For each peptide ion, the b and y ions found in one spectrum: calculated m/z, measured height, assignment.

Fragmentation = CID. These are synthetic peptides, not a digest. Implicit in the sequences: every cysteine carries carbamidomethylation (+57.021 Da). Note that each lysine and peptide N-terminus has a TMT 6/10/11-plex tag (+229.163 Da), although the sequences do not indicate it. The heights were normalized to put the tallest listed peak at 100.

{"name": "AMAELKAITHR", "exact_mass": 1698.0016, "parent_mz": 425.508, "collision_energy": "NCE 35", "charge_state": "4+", "mz": [413.226, 551.838, 587.357, 477.806, 632.328, 597.347, 526.310, 534.348, 503.285, 299.177, 598.869, 356.568, 312.178, 263.658, 318.873, 432.248, 643.899, 207.116, 508.971, 175.119, 399.582, 634.388, 301.207, 694.423, 176.108, 745.412], "h": [100, 91, 80, 66, 49, 36, 26, 26, 21, 16, 14, 12, 8, 7, 7, 7, 7, 6, 5, 4, 4, 4, 3, 3, 1, 1], "ann": ["y3", "b6^2+", "b7^2+", "y6^2+", "b4", "y5", "y4", "y7^2+", "b3", "y5^2+", "y8^2+", "y7^3+", "y2", "y4^2+", "y6^3+", "b2", "b8^2+", "y3^2+", "b10^3+", "y1", "y8^3+", "y9^2+", "b1", "b9^2+", "y4^3+", "b5"]}

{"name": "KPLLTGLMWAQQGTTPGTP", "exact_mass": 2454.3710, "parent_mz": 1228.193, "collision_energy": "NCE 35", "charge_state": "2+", "mz": [1043.100, 1170.661, 992.576, 913.542, 587.428, 1011.697, 942.052, 1120.137, 1312.843, 785.483, 1498.922, 849.513, 1181.802, 1698.018, 1569.959, 910.649, 749.965, 797.565, 1143.543, 1826.076, 1984.145, 758.368, 371.193, 886.427, 957.464, 1068.718, 1091.627, 1868.958, 472.240, 1387.667, 1883.098], "h": [100, 100, 36, 34, 24, 22, 21, 18, 17, 13, 13, 12, 11, 10, 9, 8, 6, 6, 6, 6, 6, 3, 2, 2, 2, 2, 2, 2, 1, 1, 1], "ann": ["b15^2+", "b18^2+", "b14^2+", "b12^2+", "b1", "b5", "b13^2+", "b17^2+", "b8", "b10^2+", "b9", "b11^2+", "b7", "b11", "b10", "b4", "b9^2+", "b3", "y11", "b12", "b14", "y8", "y4", "y9", "y10", "b6", "b16^2+", "y18", "y5", "y13", "b13"]}

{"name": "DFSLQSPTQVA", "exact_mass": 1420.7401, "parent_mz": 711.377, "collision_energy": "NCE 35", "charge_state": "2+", "mz": [820.440, 907.472, 602.314, 515.282, 692.382, 345.197, 492.266, 730.373, 1233.631], "h": [100, 100, 67, 50, 33, 8, 8, 8, 8], "ann": ["b5", "b6", "y6", "y5", "b4", "b1", "b2", "y7", "b9"]}

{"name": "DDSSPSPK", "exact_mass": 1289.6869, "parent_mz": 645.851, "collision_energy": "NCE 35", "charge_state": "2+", "mz": [460.224, 831.477, 473.328, 657.413, 634.288, 818.373, 946.504, 547.256, 345.197, 744.445, 376.276, 560.361, 731.341, 915.426, 416.242], "h": [100, 94, 70, 52, 51, 32, 25, 22, 20, 16, 12, 10, 5, 3, 2], "ann": ["b2", "y6", "y2", "y4", "b4", "b6", "y7", "b3", "b1", "y5", "y1", "y3", "b5", "b7", "y6^2+"]}

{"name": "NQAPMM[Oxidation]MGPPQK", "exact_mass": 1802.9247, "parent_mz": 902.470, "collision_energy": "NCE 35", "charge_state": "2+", "mz": [543.309, 1261.630, 472.272, 698.440, 755.461, 376.276, 771.402, 1049.478, 1332.668, 344.213, 666.837, 886.502, 1106.499, 1428.664, 1460.726], "h": [100, 86, 57, 57, 57, 29, 29, 29, 29, 14, 14, 14, 14, 14, 14], "ann": ["b3", "y9", "b2", "y4", "y5", "y1", "b5", "b7", "y10", "b1", "y10^2+", "y6", "b8", "b11", "y11"]}